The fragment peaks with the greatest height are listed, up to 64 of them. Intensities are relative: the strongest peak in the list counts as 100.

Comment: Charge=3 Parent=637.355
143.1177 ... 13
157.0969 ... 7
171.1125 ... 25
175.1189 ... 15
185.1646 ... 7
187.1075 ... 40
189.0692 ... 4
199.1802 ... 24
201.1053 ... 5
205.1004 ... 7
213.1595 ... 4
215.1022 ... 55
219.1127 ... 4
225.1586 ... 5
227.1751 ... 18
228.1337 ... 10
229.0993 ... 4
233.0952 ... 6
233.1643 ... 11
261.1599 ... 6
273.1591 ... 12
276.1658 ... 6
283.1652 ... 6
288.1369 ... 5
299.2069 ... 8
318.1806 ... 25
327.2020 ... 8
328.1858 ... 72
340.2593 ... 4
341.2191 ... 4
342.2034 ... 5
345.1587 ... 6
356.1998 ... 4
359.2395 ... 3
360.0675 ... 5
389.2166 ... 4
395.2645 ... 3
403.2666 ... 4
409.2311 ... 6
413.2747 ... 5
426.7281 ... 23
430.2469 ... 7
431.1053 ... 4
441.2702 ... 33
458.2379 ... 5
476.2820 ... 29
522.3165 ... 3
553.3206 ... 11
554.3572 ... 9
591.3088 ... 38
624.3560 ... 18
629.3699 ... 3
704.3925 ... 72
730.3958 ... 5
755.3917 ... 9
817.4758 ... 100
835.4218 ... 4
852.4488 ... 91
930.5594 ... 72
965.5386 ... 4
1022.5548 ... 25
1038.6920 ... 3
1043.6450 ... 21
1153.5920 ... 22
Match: VAFLGLGVMGLPMAGHLAR
Reliability: 99%
PTMs: none
Calculated mass: 1909.0430 Da
Explained intensity: 30%
Backbone bonds with an ion: 11 of 18
Measured neutral mass: 1909.043 Da
Fragment ions:
143.1177 ... 13 [a2+]
157.0969 ... 7 [?]
171.1125 ... 25 [b2+]
175.1189 ... 15 [y1+]
185.1646 ... 7 [?]
187.1075 ... 40 [?]
189.0692 ... 4 [?]
199.1802 ... 24 [?]
201.1053 ... 5 [?]
205.1004 ... 7 [?]
213.1595 ... 4 [?]
215.1022 ... 55 [?]
219.1127 ... 4 [?]
225.1586 ... 5 [?]
227.1751 ... 18 [?]
228.1337 ... 10 [internal GLG]
229.0993 ... 4 [?]
233.0952 ... 6 [?]
233.1643 ... 11 [?]
261.1599 ... 6 [?]
273.1591 ... 12 [?]
276.1658 ... 6 [?]
283.1652 ... 6 [?]
288.1369 ... 5 [internal GVM]
299.2069 ... 8 [?]
318.1806 ... 25 [b3+]
327.2020 ... 8 [internal GLGV]
328.1858 ... 72 [?]
340.2593 ... 4 [?]
341.2191 ... 4 [internal LGLG]
342.2034 ... 5 [?]
345.1587 ... 6 [internal GVMG]
356.1998 ... 4 [?]
359.2395 ... 3 [y3+]
360.0675 ... 5 [?]
389.2166 ... 4 [internal AFLG]
395.2645 ... 3 [?]
403.2666 ... 4 [?]
409.2311 ... 6 [?]
413.2747 ... 5 [?]
426.7281 ... 23 [y8++]
430.2469 ... 7 [?]
431.1053 ... 4 [?]
441.2702 ... 33 [?]
458.2379 ... 5 [?]
476.2820 ... 29 [?]
522.3165 ... 3 [?]
553.3206 ... 11 [y5+]
554.3572 ... 9 [?]
591.3088 ... 38 [?]
624.3560 ... 18 [y6+]
629.3699 ... 3 [?]
704.3925 ... 72 [?]
730.3958 ... 5 [?]
755.3917 ... 9 [y7+]
817.4758 ... 100 [?]
835.4218 ... 4 [y8-NH3+]
852.4488 ... 91 [y8+]
930.5594 ... 72 [?]
965.5386 ... 4 [y9+]
1022.5548 ... 25 [y10+]
1038.6920 ... 3 [?]
1043.6450 ... 21 [?]
1153.5920 ... 22 [y11+]

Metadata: Protein digestion was performed with trypsin. Instrument used: Q Exactive.